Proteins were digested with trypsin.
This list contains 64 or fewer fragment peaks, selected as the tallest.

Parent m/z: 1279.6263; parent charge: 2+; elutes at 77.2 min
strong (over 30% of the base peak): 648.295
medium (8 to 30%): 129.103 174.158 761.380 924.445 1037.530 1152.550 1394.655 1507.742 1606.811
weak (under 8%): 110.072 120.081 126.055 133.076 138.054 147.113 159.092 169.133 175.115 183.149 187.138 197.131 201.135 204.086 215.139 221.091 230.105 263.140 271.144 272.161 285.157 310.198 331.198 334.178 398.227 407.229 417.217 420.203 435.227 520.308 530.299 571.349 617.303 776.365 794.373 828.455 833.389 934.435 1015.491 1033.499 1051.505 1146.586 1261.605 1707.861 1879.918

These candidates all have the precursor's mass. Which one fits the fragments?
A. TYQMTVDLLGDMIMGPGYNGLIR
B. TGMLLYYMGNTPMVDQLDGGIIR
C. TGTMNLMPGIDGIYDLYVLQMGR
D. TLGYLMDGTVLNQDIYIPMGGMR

Option D, TLGYLMDGTVLNQDIYIPMGGMR.

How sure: 99%
Peak assignments: 197.131 (b2-18), 215.139 (b2), 221.091 (internal GY), 272.161 (b3), 334.178 (internal LGY), 407.229 (a4), 417.217 (b4-18), 420.203 (y4), 435.227 (b4), 530.299 (b5-18), 648.295 (y6), 761.380 (y7), 776.365 (b7-18), 794.373 (b7), 833.389 (b8-18), 924.445 (y8), 934.435 (b9-18), 1033.499 (b10-18), 1037.530 (y9), 1051.505 (b10), 1146.586 (b11-18), 1152.550 (y10), 1261.605 (b12-17), 1394.655 (y12), 1507.742 (y13), 1606.811 (y14), 1707.861 (y15), 1879.918 (y17)